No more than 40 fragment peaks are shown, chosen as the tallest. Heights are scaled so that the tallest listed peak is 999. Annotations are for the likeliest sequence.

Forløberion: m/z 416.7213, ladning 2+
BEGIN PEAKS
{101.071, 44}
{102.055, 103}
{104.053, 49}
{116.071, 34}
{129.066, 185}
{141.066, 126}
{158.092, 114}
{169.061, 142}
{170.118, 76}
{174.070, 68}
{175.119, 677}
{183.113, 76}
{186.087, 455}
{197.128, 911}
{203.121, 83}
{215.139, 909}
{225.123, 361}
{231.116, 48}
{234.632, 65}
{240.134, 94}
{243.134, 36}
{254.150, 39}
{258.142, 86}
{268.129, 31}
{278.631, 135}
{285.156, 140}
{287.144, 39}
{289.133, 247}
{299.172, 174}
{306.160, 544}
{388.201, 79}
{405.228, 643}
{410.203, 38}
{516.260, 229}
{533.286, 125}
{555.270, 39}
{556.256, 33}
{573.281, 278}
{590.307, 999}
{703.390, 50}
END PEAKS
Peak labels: 175.119 y(1) +R | 306.160 y(2) +M | 405.228 y(3) +V | 533.286 y(4) +Q | 590.307 y(5) +G | 703.390 y(6) +L | 243.134 b(2) +EL | 158.092 y(1)-NH3 | 289.133 y(2)-NH3 | 388.201 y(3)-NH3 | 516.260 y(4)-NH3 | 573.281 y(5)-NH3 | 287.144 y(5)-NH3++ | 225.123 b(2)-H2O | 410.203 b(4)-H2O | 102.055 a(1) | 215.139 a(2) | 186.087 int GQ | 203.121 int VM-CO | 231.116 int VM | 285.156 int GQV | 299.172 int LGQ | 101.071 imm Q | 104.053 imm M
ID: ELGQVMR (99%)
Molecular formula: C34H61N11O11S | Monoisotopic mass: 831.4273 Da | Error: +0.9 ppm | Matched intensity: 75% | Bond coverage: 6 of 6 | Order not fixed by the main ion series: none

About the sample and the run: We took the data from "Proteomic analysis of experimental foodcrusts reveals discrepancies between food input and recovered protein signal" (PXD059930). Salmon, beef fat and beetroot were mixed in 20% steps (21 mixtures), cooked repeatedly in ceramic vessels and the charred foodcrust was sampled after the 1st, 5th and 9th cooking and after 52 days of burial. Proteomics tested how well the recovered proteins reflect the food input. This deposit holds a few food reference runs and a foodcrust run. For digestion, trypsin was used. Acquired on Orbitrap Fusion with HCD.